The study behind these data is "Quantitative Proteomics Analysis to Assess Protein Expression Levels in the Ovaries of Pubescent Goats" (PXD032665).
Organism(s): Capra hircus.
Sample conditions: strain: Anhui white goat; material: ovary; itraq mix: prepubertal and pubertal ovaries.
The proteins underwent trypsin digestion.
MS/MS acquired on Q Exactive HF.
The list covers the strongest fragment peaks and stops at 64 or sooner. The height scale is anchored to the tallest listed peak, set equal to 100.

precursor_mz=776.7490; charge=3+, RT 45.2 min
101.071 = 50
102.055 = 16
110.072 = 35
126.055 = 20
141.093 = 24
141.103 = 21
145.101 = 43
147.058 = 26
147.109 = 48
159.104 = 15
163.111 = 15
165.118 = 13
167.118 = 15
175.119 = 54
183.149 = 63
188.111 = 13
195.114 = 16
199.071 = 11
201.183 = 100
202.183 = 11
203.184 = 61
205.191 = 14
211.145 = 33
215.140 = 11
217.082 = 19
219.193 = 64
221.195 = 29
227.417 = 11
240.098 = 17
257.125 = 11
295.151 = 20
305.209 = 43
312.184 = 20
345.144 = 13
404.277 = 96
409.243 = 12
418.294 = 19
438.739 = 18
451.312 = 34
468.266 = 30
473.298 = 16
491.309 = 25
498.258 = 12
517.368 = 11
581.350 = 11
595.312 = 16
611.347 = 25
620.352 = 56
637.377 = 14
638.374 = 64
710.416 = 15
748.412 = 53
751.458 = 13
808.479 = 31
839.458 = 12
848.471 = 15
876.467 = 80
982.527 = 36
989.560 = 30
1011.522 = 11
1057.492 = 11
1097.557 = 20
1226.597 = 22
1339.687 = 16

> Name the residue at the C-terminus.
It is arginine (R).

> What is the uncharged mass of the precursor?
The value is 2327.225 Da, the product of (m/z − 1.00728) and 3.

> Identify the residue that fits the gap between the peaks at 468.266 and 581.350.
The gap comes to 113.084. The residue that fits is leucine or isoleucine (L/I), residue mass 113.084.

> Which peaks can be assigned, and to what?
175.119 (y1 +R) | 312.184 (y2 +H) | 468.266 (y4 +GV) | 581.350 (y5 +L) | 638.374 (y6 +G) | 751.458 (y7 +I) | 808.479 (y8 +G) | 982.527 (y9 +C[+71.0371]) | 1097.557 (y10 +D) | 1226.597 (y11 +E) | 1339.687 (y12 +L) | 404.277 (b1 +[+304.2054]-V) | 491.309 (b2 +S) | 620.352 (b3 +E) | 748.412 (b4 +Q) | 876.467 (b5 +Q) | 989.560 (b6 +L) | 295.151 (y2-NH3) | 473.298 (b2-H2O) | 199.071 (internal-SE-H2O) | 217.082 (internal-SE) | 257.125 (internal-QQ) | 101.071 (imm Q) | 102.055 (imm E) | 110.072 (imm H)

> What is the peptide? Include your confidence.
[+304.2054]-VSEQQLLEDC[+71.0371]GIGLGVHR
Certainty: 90%

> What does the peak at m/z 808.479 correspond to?
The signal at m/z 808.479 is annotated y8: the last 8 residues (GIGLGVHR), charge 1+.

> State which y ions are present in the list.
y1, y2, y4, y5, y6, y7, y8, y9, y10, y11 and y12.

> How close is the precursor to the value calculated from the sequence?
The calculated m/z is 776.7476, so the error is +1.8 ppm.